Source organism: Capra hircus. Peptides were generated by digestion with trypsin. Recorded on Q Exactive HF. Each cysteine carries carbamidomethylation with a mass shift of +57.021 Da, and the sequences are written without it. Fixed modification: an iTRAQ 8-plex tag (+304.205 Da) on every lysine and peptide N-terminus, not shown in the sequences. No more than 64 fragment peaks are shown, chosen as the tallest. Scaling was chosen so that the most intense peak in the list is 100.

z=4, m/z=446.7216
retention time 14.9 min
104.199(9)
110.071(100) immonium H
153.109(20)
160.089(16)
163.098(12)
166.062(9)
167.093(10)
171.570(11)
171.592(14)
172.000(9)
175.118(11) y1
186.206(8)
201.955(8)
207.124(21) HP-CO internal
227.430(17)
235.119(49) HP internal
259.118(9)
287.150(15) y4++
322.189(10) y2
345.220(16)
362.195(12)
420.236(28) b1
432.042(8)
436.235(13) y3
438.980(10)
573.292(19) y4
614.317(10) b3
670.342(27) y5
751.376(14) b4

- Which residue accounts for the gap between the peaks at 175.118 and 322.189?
  Spacing 147.071 -> phenylalanine (F), residue mass 147.068.

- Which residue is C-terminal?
  R (arginine).

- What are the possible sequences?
  DHGHPHEPHNFR - confident

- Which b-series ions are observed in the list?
  b1, b3 and b4.